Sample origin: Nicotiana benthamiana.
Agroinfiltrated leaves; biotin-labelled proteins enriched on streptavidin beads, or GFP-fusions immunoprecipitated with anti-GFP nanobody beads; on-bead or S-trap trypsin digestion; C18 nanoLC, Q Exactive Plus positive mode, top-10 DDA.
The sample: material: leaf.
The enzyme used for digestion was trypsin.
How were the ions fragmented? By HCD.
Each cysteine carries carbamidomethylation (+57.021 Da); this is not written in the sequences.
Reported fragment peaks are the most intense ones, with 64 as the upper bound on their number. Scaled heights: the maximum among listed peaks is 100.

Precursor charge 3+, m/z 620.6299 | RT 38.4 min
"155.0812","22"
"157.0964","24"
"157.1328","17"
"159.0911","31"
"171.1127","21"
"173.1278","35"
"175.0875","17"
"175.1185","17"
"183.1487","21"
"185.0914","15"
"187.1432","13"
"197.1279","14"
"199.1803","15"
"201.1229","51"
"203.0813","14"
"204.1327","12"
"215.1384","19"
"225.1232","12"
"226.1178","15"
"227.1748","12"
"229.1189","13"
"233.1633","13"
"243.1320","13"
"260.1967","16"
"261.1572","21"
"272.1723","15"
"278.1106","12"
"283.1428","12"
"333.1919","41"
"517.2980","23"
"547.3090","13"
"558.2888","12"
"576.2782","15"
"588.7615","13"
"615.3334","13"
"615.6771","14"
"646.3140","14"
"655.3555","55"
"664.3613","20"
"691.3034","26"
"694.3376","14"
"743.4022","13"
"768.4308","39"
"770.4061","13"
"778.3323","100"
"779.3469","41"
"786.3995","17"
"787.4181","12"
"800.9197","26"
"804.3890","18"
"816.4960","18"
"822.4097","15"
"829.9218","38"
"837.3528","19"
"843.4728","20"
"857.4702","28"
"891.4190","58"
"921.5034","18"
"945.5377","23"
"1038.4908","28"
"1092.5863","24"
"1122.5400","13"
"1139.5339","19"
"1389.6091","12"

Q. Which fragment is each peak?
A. 159.0911 (Imm-W), 283.1428 (b4-H2O), 333.1919 (y2), 558.2888 (b7), 576.2782 (y4), 691.3034 (y5), 778.3323 (y6), 804.3890 (b9-H2O), 822.4097 (b9), 891.4190 (y7), 1038.4908 (y8), 1139.5339 (y9)

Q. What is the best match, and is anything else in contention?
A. AGATGISYTFLSDQDWK, 99%

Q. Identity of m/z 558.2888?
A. The ion b7 gives the peak at m/z 558.2888; it corresponds to the first 7 residues (AGATGIS), charge 1+.